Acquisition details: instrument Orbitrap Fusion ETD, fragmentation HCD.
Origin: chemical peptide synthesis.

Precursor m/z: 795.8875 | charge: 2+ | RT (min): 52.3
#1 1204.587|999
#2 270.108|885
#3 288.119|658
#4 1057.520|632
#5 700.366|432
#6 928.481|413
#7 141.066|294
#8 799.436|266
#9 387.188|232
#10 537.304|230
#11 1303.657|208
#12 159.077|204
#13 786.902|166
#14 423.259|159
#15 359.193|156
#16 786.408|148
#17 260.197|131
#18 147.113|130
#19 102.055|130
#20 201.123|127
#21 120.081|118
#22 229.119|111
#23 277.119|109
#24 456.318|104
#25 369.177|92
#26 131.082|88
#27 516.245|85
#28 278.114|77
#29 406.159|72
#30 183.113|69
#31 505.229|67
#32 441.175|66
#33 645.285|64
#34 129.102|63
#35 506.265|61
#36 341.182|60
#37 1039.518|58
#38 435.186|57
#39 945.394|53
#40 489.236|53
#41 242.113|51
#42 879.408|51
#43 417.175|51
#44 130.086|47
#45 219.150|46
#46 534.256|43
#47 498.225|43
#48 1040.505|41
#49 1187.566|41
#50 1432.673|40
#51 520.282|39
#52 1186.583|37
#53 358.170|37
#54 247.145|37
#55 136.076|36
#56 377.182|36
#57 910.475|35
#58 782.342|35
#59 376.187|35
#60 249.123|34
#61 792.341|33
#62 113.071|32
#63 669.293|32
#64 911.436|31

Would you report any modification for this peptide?
None.

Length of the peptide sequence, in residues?
Number of residues: 13.

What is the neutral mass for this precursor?
M = (m/z − 1.00728) × 2 = 1589.760 Da.

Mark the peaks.
m/z 147.113: y(1) +K
m/z 260.197: y(2) +L
m/z 423.259: y(3) +Y
m/z 537.304: y(4) +N
m/z 700.366: y(5) +Y
m/z 799.436: y(6) +V
m/z 928.481: y(7) +E
m/z 1057.520: y(8) +E
m/z 1204.587: y(9) +F
m/z 1303.657: y(10) +V
m/z 159.077: b(2) +GT
m/z 288.119: b(3) +E
m/z 387.188: b(4) +V
m/z 534.256: b(5) +F
m/z 792.341: b(7) +EE
m/z 129.102: y(1)-18
m/z 130.086: y(1)-17
m/z 520.282: y(4)-17
m/z 910.475: y(7)-18
m/z 1039.518: y(8)-18
m/z 1186.583: y(9)-18
m/z 1187.566: y(9)-17
m/z 141.066: b(2)-18
m/z 270.108: b(3)-18
m/z 369.177: b(4)-18
m/z 516.245: b(5)-18
m/z 645.285: b(6)-18
m/z 131.082: a(2)
m/z 359.193: a(4)
m/z 506.265: a(5)
m/z 201.123: int(EV-28)
m/z 219.150: int(VF-28)
m/z 229.119: int(EV)
m/z 247.145: int(VF)
m/z 249.123: int(FE-28)
m/z 277.119: int(FE)
m/z 278.114: int(YN)
m/z 358.170: int(EVF-18)
m/z 376.187: int(EVF)
m/z 377.182: int(VYN)
m/z 406.159: int(FEE)
m/z 441.175: int(YNY)
m/z 505.229: int(EVFE)
m/z 102.055: immonium E
m/z 120.081: immonium F
m/z 136.076: immonium Y
m/z 1040.505: y(8)-18 iso1

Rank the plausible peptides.
#1 GTEVFEEVYNYLK (99%)

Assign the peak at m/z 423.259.
The ion y(3) accounts for m/z 423.259: the last 3 residues (YLK), charge 1+.